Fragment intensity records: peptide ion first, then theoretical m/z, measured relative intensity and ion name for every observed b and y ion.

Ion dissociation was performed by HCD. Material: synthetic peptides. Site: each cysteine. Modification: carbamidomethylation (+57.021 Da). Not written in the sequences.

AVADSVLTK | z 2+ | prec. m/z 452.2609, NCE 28
* 147.113:3 [y_1]
* 171.113:29 [b_2]
* 242.150:2 [b_3]
* 248.160:6 [y_2]
* 361.245:7 [y_3]
* 416.742:1 [y_8++]
* 460.313:1 [y_4]
* 547.345:10 [y_5]
* 662.372:15 [y_6]
* 733.409:100 [y_7]
* 832.477:3 [y_8]

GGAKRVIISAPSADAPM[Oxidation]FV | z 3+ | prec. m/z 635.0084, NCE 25
* 118.086:2 [y_1]
* 265.155:40 [y_2]
* 398.264:1 [b_8++]
* 412.190:2 [y_3]
* 477.298:6 [b_10++]
* 509.243:25 [y_4]
* 525.825:1 [b_11++]
* 569.352:2 [b_6]
* 580.280:2 [y_5]
* 604.859:4 [b_13++]
* 662.373:30 [b_14++]
* 682.436:1 [b_7]
* 697.891:100 [b_15++]
* 746.418:6 [b_16++]
* 795.520:2 [b_8]
* 819.935:73 [b_17++]
* 893.469:6 [b_18++]
* 950.429:1 [y_9]
* 953.589:6 [b_10]
* 1394.775:3 [b_15]

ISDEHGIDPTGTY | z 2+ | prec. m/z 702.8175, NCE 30
* 182.081:82 [y_1]
* 201.123:12 [b_2]
* 283.129:44 [y_2]
* 316.150:3 [b_3]
* 340.150:11 [y_3]
* 441.198:3 [y_4]
* 482.722:2 [b_9++]
* 533.246:6 [b_10++]
* 538.251:26 [y_5]
* 561.757:10 [b_11++]
* 582.252:16 [b_5]
* 612.281:9 [b_12++]
* 639.273:24 [b_6]
* 653.278:5 [y_6]
* 752.357:32 [b_7]
* 867.384:100 [b_8]
* 964.437:4 [b_9]
* 1065.485:15 [b_10]
* 1089.485:10 [y_10]
* 1122.506:20 [b_11]
* 1204.512:3 [y_11]
* 1223.554:5 [b_12]
* 1291.544:6 [y_12]

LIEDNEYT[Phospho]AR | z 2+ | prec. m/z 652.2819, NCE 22
* 175.119:5 [y_1]
* 227.175:60 [b_2]
* 246.156:10 [y_2]
* 356.218:11 [b_3]
* 427.170:9 [y_3]
* 471.245:8 [b_4]
* 539.198:20 [y_8++]
* 585.288:4 [b_5]
* 590.233:18 [y_4]
* 595.740:13 [y_9++]
* 714.330:6 [b_6]
* 719.276:7 [y_5]
* 833.319:14 [y_6]
* 877.394:4 [b_7]
* 948.346:34 [y_7]
* 1077.388:100 [y_8]
* 1190.473:6 [y_9]

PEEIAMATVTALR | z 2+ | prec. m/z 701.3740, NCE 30
* 175.119:8 [y_1]
* 227.103:54 [b_2]
* 288.203:2 [y_2]
* 356.145:100 [b_3]
* 359.240:4 [y_3]
* 460.288:10 [y_4]
* 469.229:28 [b_4]
* 540.266:28 [b_5]
* 559.356:8 [y_5]
* 660.404:30 [y_6]
* 671.307:6 [b_6]
* 731.441:51 [y_7]
* 742.344:3 [b_7]
* 843.392:1 [b_8]
* 862.482:65 [y_8]
* 933.519:96 [y_9]
* 1046.603:28 [y_10]
* 1175.645:36 [y_11]
* 1304.688:12 [y_12]

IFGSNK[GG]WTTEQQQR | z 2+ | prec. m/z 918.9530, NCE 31
* 175.119:9 [y_1]
* 261.160:10 [b_2]
* 303.178:9 [y_2]
* 318.181:5 [b_3]
* 405.213:2 [b_4]
* 431.236:14 [y_3]
* 474.240:2 [b_7++]
* 519.256:3 [b_5]
* 559.295:25 [y_4]
* 659.829:7 [y_9++]
* 688.337:23 [y_5]
* 716.850:4 [y_10++]
* 760.366:8 [y_11++]
* 761.394:12 [b_6]
* 788.877:16 [y_12++]
* 789.385:52 [y_6]
* 862.411:26 [y_13++]
* 890.433:100 [y_7]
* 947.473:9 [b_7]
* 1048.521:3 [b_8]
* 1076.512:97 [y_8]
* 1149.569:1 [b_9]
* 1318.650:14 [y_9]
* 1432.693:7 [y_10]
* 1519.725:2 [y_11]
* 1576.746:12 [y_12]

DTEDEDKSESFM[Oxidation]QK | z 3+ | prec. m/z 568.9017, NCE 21
* 217.082:32 [b_2]
* 328.657:4 [y_5++]
* 346.124:3 [b_3]
* 422.207:2 [y_3]
* 436.695:2 [y_7++]
* 461.151:2 [b_4]
* 500.742:2 [y_8++]
* 525.199:4 [b_9++]
* 558.255:9 [y_9++]
* 590.194:1 [b_5]
* 622.777:10 [y_10++]
* 656.307:14 [y_5]
* 680.290:55 [y_11++]
* 744.812:100 [y_12++]
* 785.350:2 [y_6]
* 795.335:1 [y_13++]
* 833.316:2 [b_7]
* 872.382:2 [y_7]
* 920.348:1 [b_8]

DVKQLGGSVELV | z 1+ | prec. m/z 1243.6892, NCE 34
* 118.086:2 [y_1]
* 215.103:7 [b_2]
* 231.170:4 [y_2]
* 343.198:34 [b_3]
* 471.256:100 [b_4]
* 584.340:62 [b_5]
* 603.335:2 [y_6]
* 641.362:20 [b_6]
* 660.356:4 [y_7]
* 698.383:16 [b_7]
* 773.440:14 [y_8]
* 785.415:17 [b_8]
* 884.484:20 [b_9]
* 901.499:8 [y_9]
* 1013.526:24 [b_10]
* 1029.594:23 [y_10]
* 1126.610:19 [b_11]
* 1128.662:8 [y_11]